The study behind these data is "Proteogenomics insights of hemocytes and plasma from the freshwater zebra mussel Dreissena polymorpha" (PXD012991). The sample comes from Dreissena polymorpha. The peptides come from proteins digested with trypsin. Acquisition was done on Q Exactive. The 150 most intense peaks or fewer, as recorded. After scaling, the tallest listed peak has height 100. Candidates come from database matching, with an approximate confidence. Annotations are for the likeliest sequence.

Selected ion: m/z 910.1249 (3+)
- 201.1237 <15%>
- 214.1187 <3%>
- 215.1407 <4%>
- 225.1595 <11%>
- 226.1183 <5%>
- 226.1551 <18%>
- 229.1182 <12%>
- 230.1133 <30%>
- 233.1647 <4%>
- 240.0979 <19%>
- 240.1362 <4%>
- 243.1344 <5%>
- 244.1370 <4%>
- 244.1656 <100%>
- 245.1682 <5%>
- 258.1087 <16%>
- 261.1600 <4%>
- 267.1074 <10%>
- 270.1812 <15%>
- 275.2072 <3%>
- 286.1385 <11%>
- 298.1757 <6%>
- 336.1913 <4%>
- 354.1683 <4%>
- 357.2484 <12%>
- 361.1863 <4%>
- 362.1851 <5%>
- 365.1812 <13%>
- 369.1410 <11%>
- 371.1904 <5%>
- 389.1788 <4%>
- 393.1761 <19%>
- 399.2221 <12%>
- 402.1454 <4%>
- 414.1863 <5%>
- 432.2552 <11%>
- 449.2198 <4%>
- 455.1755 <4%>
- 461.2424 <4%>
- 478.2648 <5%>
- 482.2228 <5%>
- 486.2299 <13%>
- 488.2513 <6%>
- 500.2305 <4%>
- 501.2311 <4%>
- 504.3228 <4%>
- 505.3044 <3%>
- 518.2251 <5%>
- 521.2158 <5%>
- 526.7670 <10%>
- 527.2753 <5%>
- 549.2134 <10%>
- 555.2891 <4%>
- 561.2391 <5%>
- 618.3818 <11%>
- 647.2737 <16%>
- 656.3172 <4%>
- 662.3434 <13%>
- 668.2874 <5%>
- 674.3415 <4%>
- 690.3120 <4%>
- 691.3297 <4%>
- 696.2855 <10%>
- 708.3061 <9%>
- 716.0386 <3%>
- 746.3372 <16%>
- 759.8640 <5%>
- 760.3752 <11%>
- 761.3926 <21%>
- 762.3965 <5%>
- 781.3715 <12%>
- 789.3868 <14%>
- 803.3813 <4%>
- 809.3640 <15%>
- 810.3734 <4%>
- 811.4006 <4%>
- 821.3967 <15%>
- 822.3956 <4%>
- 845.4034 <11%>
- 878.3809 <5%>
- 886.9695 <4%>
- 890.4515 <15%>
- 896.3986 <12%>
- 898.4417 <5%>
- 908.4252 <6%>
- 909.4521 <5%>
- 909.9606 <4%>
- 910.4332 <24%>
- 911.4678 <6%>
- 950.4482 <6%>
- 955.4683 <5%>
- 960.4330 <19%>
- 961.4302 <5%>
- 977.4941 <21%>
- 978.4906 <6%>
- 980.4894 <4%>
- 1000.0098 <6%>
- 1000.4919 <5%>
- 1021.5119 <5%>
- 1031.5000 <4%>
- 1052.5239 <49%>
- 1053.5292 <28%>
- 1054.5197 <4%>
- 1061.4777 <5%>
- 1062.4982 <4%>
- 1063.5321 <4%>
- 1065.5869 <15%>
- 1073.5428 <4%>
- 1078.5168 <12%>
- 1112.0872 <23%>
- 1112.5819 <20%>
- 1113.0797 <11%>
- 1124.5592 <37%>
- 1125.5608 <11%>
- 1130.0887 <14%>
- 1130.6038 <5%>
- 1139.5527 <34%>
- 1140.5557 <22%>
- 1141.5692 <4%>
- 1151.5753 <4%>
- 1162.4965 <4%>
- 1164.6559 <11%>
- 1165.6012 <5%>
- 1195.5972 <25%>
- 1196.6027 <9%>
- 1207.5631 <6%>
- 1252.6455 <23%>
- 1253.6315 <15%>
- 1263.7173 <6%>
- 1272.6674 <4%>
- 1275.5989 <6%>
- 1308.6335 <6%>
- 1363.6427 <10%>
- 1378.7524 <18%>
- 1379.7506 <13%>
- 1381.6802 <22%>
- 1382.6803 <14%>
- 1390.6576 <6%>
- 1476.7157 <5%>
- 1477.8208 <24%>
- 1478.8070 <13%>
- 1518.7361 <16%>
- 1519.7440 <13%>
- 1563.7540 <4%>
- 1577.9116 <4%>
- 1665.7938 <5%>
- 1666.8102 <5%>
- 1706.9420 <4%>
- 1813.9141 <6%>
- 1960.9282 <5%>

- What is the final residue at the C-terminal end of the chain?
  Lysine, K.

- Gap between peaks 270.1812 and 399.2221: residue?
  Subtraction gives 129.0409, which matches the residue mass of glutamate (E) (129.0426).

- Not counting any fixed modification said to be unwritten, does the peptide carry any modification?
  Yes. The peptide carries the following: carbamidomethylation on C18.

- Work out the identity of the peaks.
  244.1656	y2
357.2484	y3
504.3228	y4
898.4417	y7
955.4683	y8
1052.5239	y9
526.7670	y9 2+
1139.5527	y10
1252.6455	y11
1381.6802	y12
1518.7361	y13
759.8640	y13 2+
1665.7938	y14
980.4894	y16 2+
270.1812	b3
399.2221	b4
527.2753	b5
656.3172	b6
1063.5321	b9
674.3415	b11 2+
1476.7157	b12
226.1551	y2-H2O
286.1385	GVE internal
298.1757	LSP internal
371.1904	QEL internal
402.1454	PGSC[+57.0215] internal
455.1755	C[+57.0215]FF internal
500.2305	EQEL internal
549.2134	PGSC[+57.0215]F internal
245.1682	y2 isotope
1053.5292	y9 isotope
1140.5557	y10 isotope
1382.6803	y12 isotope
1519.7440	y13 isotope
1666.8102	y14 isotope

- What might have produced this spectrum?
  IGVEQELFFFHELSPGSC[+57.0215]FFLPK
Reliability: firm
Other possibilities: none found
Likely also present: TGAYLPGAYEEVVDVVNAYVLTEKK, charge 3, m/z 910.15; its peaks: b3 230.1133, y2 275.2072, b4 393.1761, y5 618.3818, y9 1065.5869, y10 1164.6559, y12 1378.7524, y13 1477.8208